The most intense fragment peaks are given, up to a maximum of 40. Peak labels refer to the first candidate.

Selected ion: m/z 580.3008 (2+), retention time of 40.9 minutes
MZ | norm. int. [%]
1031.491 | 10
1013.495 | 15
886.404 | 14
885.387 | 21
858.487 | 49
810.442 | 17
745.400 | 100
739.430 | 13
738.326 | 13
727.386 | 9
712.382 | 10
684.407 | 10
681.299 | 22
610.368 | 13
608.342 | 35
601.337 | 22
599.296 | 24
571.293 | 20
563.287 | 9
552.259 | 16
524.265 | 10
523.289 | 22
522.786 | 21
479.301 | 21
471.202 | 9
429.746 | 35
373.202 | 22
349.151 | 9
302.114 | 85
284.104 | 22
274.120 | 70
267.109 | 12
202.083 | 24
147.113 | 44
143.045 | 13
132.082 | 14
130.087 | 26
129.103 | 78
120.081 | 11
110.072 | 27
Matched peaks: 147.113 (y1 +K) | 479.301 (y4 +GFK) | 608.342 (y5 +E) | 745.400 (y6 +H) | 373.202 (y6(2+)) | 858.487 (y7 +L) | 429.746 (y7(2+)) | 522.786 (y8(2+) +W) | 302.114 (b2 +DW) | 552.259 (b4 +LH) | 681.299 (b5 +E) | 738.326 (b6 +G) | 885.387 (b7 +F) | 1013.495 (b8 +K) | 129.103 (y1-H2O) | 130.087 (y1-NH3) | 727.386 (y6-H2O) | 284.104 (b2-H2O) | 274.120 (a2) | 524.265 (a4) | 571.293 (precursor-H2O(2+)) | 267.109 (int(HE)) | 471.202 (int(HEGF)) | 110.072 (Imm-H) | 120.081 (Imm-F) | 523.289 (y8(2+) M+1)
Leading candidate: DWLHEGFKK
Confidence: confident
Alternative assignments: nothing close
Calculated mass: 1158.5822 Da | Explained intensity: 80% | Backbone bonds with an ion: 8 of 8 | Protein match: Guanylate-binding protein 6 (GBP6, Q6ZN66) | Residues: 558-566 | Precursor neutral mass: 1158.587 Da | Stretches of unproven order: none

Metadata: Sample origin: Homo sapiens. Fragmentation method: HCD.